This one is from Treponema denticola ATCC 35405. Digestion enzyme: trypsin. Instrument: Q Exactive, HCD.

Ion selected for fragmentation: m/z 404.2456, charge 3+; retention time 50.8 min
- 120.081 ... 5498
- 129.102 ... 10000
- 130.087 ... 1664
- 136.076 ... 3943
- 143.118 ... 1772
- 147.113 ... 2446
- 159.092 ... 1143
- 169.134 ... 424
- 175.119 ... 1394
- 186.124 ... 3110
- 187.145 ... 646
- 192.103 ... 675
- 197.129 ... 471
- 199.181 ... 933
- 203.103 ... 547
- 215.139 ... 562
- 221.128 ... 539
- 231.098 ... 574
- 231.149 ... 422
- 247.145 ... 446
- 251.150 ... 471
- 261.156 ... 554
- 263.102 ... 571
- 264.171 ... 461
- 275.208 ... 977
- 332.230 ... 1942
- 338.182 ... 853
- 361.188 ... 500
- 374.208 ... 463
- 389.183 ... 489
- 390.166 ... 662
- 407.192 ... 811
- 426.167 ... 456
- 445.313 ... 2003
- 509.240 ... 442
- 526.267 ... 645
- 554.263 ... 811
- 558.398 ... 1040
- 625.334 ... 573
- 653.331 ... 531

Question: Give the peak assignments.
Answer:
129.102,y1-H2O
120.081,immonium F
136.076,immonium Y
186.124,GK internal
147.113,y1
445.313,y4
332.230,y3
130.087,y1-NH3
558.398,y5
275.208,y2
554.263,b4
407.192,b3
390.166,b3-NH3
526.267,a4
625.334,a5
263.102,DF internal
653.331,b5
389.183,b3-H2O
264.171,a2
426.167,YDF internal
247.145,FV internal

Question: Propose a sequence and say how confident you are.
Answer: KYDFVLLGKK [very strong, 99%]

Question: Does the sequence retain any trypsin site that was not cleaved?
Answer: missed=2; after K1 and K9.

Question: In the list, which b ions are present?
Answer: b3, b4 and b5.

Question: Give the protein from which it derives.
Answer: Protease complex-associated polypeptide (prcA, F7ITJ4), residues 96 to 105.

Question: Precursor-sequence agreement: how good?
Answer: We calculate m/z 404.2447, so the error is +2.3 ppm.